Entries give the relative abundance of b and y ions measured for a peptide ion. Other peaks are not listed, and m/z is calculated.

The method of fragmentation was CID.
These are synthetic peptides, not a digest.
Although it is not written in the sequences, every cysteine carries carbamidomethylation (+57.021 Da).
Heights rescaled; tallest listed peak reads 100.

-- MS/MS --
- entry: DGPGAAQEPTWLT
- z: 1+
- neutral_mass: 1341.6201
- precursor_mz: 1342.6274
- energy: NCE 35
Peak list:
[398.167,1] = b(5)
[419.229,1] = y(3)
[469.204,1] = b(6)
[520.277,1] = y(4)
[597.263,2] = b(7)
[617.329,15] = y(5)
[726.305,28] = b(8)
[746.372,6] = y(6)
[823.358,1] = b(9)
[874.430,5] = y(7)
[924.406,6] = b(10)
[945.468,4] = y(8)
[1016.505,1] = y(9)
[1073.526,1] = y(10)
[1110.485,52] = b(11)
[1170.579,23] = y(11)
[1223.569,100] = b(12)
[1227.600,7] = y(12)

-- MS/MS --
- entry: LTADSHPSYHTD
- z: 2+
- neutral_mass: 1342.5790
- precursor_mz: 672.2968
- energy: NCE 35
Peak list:
[215.139,3] = b(2)
[235.092,10] = y(2)
[286.176,2] = b(3)
[313.151,1] = b(6)^2+
[372.151,9] = y(3)
[401.203,10] = b(4)
[405.193,2] = b(8)^2+
[428.683,4] = y(7)^2+
[472.199,10] = y(8)^2+
[488.235,4] = b(5)
[529.712,6] = y(9)^2+
[535.215,3] = y(4)
[555.254,61] = b(10)^2+
[565.231,25] = y(10)^2+
[605.778,100] = b(11)^2+
[615.755,22] = y(11)^2+
[622.247,19] = y(5)
[625.294,69] = b(6)
[719.299,84] = y(6)
[722.347,6] = b(7)
[809.379,4] = b(8)
[856.358,13] = y(7)
[943.390,25] = y(8)
[972.442,17] = b(9)
[1058.417,19] = y(9)
[1109.501,16] = b(10)
[1129.454,11] = y(10)
[1210.549,1] = b(11)
[1230.502,1] = y(11)

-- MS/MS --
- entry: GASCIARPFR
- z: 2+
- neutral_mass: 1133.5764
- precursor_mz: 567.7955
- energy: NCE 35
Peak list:
[175.119,18] = y(1)
[216.098,4] = b(3)
[322.187,3] = y(2)
[323.693,4] = y(5)^2+
[376.129,6] = b(4)
[380.235,13] = y(6)^2+
[407.205,3] = b(8)^2+
[419.240,100] = y(3)
[460.250,14] = y(7)^2+
[480.740,7] = b(9)^2+
[489.213,10] = b(5)
[503.766,32] = y(8)^2+
[539.285,18] = y(9)^2+
[575.341,3] = y(4)
[646.378,11] = y(5)
[716.351,81] = b(7)
[759.462,6] = y(6)
[813.404,2] = b(8)
[919.493,2] = y(7)
[960.472,57] = b(9)
[1006.525,2] = y(8)
[1077.562,1] = y(9)

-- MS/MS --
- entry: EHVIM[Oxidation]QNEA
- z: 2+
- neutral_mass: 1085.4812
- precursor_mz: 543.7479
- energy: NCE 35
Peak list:
[219.098,1] = y(2)
[240.134,1] = b(4)^2+
[267.109,1] = b(2)
[333.140,3] = y(3)
[366.177,2] = b(3)
[434.703,5] = b(7)^2+
[461.199,8] = y(4)
[479.227,11] = y(8)^2+
[479.261,11] = b(4)
[499.224,100] = b(8)^2+
[608.234,11] = y(5)
[626.297,8] = b(5)
[721.319,1] = y(6)
[754.355,6] = b(6)
[820.387,1] = y(7)
[868.398,5] = b(7)
[957.446,1] = y(8)
[997.441,1] = b(8)

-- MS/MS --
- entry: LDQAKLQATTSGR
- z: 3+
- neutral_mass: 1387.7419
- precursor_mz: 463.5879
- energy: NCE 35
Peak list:
[160.090,1] = y(3)^2+
[175.119,1] = y(1)
[210.614,1] = y(4)^2+
[229.118,18] = b(2)
[232.140,1] = y(2)
[261.138,2] = y(5)^2+
[278.658,1] = b(5)^2+
[296.656,1] = y(6)^2+
[319.172,8] = y(3)
[335.200,1] = b(6)^2+
[357.177,5] = b(3)
[360.685,1] = y(7)^2+
[399.229,6] = b(7)^2+
[417.227,2] = y(8)^2+
[420.220,17] = y(4)
[428.214,4] = b(4)
[434.748,4] = b(8)^2+
[481.275,7] = y(9)^2+
[485.272,6] = b(9)^2+
[516.793,23] = y(10)^2+
[521.268,11] = y(5)
[535.796,2] = b(10)^2+
[556.309,2] = b(5)
[579.312,1] = b(11)^2+
[580.823,100] = y(11)^2+
[592.305,9] = y(6)
[607.822,1] = b(12)^2+
[638.336,42] = y(12)^2+
[669.393,2] = b(6)
[720.363,1] = y(7)
[797.452,2] = b(7)
[833.448,1] = y(8)
[868.489,2] = b(8)
[961.543,1] = y(9)
[969.536,1] = b(9)

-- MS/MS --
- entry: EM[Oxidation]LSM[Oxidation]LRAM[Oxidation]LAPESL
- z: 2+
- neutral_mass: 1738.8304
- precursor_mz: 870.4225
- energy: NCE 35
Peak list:
[277.085,1] = b(2)
[348.177,1] = y(3)
[390.169,1] = b(3)
[445.229,61] = y(4)
[477.201,1] = b(4)
[502.266,1] = y(9)^2+
[516.266,13] = y(5)
[556.251,1] = b(9)^2+
[612.793,1] = b(10)^2+
[624.237,2] = b(5)
[629.350,2] = y(6)
[632.325,1] = y(11)^2+
[648.311,5] = b(11)^2+
[675.841,1] = y(12)^2+
[696.838,2] = b(12)^2+
[732.383,1] = y(13)^2+
[737.321,2] = b(6)
[761.359,13] = b(13)^2+
[776.386,2] = y(7)
[804.875,17] = b(14)^2+
[805.901,2] = y(14)^2+
[847.423,4] = y(8)
[893.422,3] = b(7)
[964.459,3] = b(8)
[1003.524,5] = y(9)
[1111.495,6] = b(9)
[1116.608,3] = y(10)
[1224.578,16] = b(10)
[1263.644,1] = y(11)
[1295.616,100] = b(11)
[1350.676,2] = y(12)
[1392.668,1] = b(12)
[1463.760,2] = y(13)
[1521.711,1] = b(13)

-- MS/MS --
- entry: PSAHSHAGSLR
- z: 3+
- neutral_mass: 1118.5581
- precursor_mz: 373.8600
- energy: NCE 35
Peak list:
[175.119,20] = y(1)
[185.092,6] = b(2)
[188.121,2] = y(3)^2+
[197.098,4] = b(4)^2+
[240.614,7] = b(5)^2+
[252.150,2] = y(5)^2+
[256.129,4] = b(3)
[288.203,3] = y(2)
[309.143,21] = b(6)^2+
[320.680,18] = y(6)^2+
[344.662,29] = b(7)^2+
[364.196,40] = y(7)^2+
[393.188,4] = b(4)
[416.688,5] = b(9)^2+
[432.257,31] = y(4)
[432.725,31] = y(8)^2+
[468.244,100] = y(9)^2+
[480.220,6] = b(5)
[503.294,60] = y(5)
[511.760,84] = y(10)^2+
[617.279,7] = b(6)
[640.353,1] = y(6)
[688.316,1] = b(7)
[727.385,5] = y(7)

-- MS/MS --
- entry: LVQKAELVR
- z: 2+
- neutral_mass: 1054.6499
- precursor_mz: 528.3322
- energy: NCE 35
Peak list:
[175.119,14] = y(1)
[213.160,19] = b(2)
[235.160,4] = b(4)^2+
[258.661,11] = y(4)^2+
[274.187,16] = y(2)
[335.200,2] = b(6)^2+
[341.218,18] = b(3)
[358.227,2] = y(6)^2+
[387.271,19] = y(3)
[391.742,5] = b(7)^2+
[422.256,36] = y(7)^2+
[441.276,6] = b(8)^2+
[469.313,12] = b(4)
[471.790,27] = y(8)^2+
[516.314,58] = y(4)
[540.350,2] = b(5)
[587.351,81] = y(5)
[669.393,10] = b(6)
[715.446,55] = y(6)
[782.477,10] = b(7)
[843.505,100] = y(7)
[881.545,14] = b(8)
[942.573,8] = y(8)

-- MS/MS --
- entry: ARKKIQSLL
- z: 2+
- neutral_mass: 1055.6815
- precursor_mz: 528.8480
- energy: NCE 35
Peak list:
[228.146,2] = b(2)
[245.186,1] = y(2)
[299.213,1] = b(5)^2+
[332.218,1] = y(3)
[351.231,1] = y(6)^2+
[356.240,3] = b(3)
[363.243,3] = b(6)^2+
[406.759,10] = b(7)^2+
[415.279,1] = y(7)^2+
[460.277,2] = y(4)
[463.301,100] = b(8)^2+
[484.335,6] = b(4)
[493.329,1] = y(8)^2+
[573.361,1] = y(5)
[597.419,7] = b(5)
[701.456,2] = y(6)
[725.478,11] = b(6)
[812.510,2] = b(7)
[829.551,2] = y(7)
[925.594,1] = b(8)

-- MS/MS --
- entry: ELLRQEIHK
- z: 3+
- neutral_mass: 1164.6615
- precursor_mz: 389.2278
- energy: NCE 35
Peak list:
[142.589,1] = y(2)^2+
[147.113,18] = y(1)
[199.132,15] = y(3)^2+
[243.134,10] = b(2)
[256.663,1] = b(4)^2+
[263.653,4] = y(4)^2+
[284.172,11] = y(2)
[320.692,1] = b(5)^2+
[327.682,4] = y(5)^2+
[356.218,1] = b(3)
[397.256,100] = y(3)
[405.733,85] = y(6)^2+
[441.756,1] = b(7)^2+
[462.275,79] = y(7)^2+
[510.285,46] = b(8)^2+
[512.319,1] = b(4)
[518.817,10] = y(8)^2+
[526.298,14] = y(4)
[640.378,1] = b(5)
[654.357,12] = y(5)
[769.420,1] = b(6)

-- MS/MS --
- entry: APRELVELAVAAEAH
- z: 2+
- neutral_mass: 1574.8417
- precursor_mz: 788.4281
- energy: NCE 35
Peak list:
[227.114,5] = y(2)
[325.198,2] = b(3)
[356.156,35] = y(3)
[391.214,2] = y(8)^2+
[398.222,2] = b(7)^2+
[427.194,57] = y(4)
[454.764,9] = b(8)^2+
[455.735,4] = y(9)^2+
[490.282,14] = b(9)^2+
[498.231,26] = y(5)
[505.269,2] = y(10)^2+
[539.816,17] = b(10)^2+
[567.325,6] = b(5)
[575.335,18] = b(11)^2+
[597.299,15] = y(6)
[610.854,12] = b(12)^2+
[626.333,12] = y(12)^2+
[666.393,14] = b(6)
[668.336,12] = y(7)
[675.375,17] = b(13)^2+
[704.383,15] = y(13)^2+
[752.910,4] = y(14)^2+
[781.420,2] = y(8)
[795.436,13] = b(7)
[908.520,18] = b(8)
[910.463,9] = y(9)
[979.557,34] = b(9)
[1009.531,4] = y(10)
[1078.625,55] = b(10)
[1122.615,5] = y(11)
[1149.663,83] = b(11)
[1220.700,66] = b(12)
[1251.658,3] = y(12)
[1349.742,49] = b(13)
[1420.779,100] = b(14)

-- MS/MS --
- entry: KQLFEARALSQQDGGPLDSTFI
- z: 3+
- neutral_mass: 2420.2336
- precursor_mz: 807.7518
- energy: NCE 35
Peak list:
[257.161,1] = b(2)
[259.160,1] = b(4)^2+
[279.170,9] = y(2)
[359.200,1] = b(6)^2+
[370.245,1] = b(3)
[380.218,2] = y(3)
[437.251,2] = b(7)^2+
[467.250,2] = y(4)
[517.313,2] = b(4)
[529.311,12] = b(9)^2+
[572.827,5] = b(10)^2+
[582.277,3] = y(5)
[636.857,8] = b(11)^2+
[646.356,7] = b(5)
[695.361,25] = y(6)
[700.886,20] = b(12)^2+
[717.393,5] = b(6)
[758.399,100] = b(13)^2+
[786.910,26] = b(14)^2+
[792.414,12] = y(7)
[815.421,5] = b(15)^2+
[849.435,4] = y(8)
[863.947,2] = b(16)^2+
[873.494,1] = b(7)
[888.450,2] = y(17)^2+
[906.457,4] = y(9)
[920.489,35] = b(17)^2+
[944.531,5] = b(8)
[978.003,31] = b(18)^2+
[1021.484,22] = y(10)
[1021.519,22] = b(19)^2+
[1026.505,3] = y(19)^2+
[1057.615,2] = b(9)
[1072.043,100] = b(20)^2+
[1083.047,4] = y(20)^2+
[1144.647,2] = b(10)
[1145.577,31] = b(21)^2+
[1147.077,21] = y(21)^2+
[1149.542,2] = y(11)
[1272.706,1] = b(11)
[1277.601,1] = y(12)
[1364.633,2] = y(13)
[1400.765,1] = b(12)
[1477.717,1] = y(14)
[1515.791,1] = b(13)
[1548.754,1] = y(15)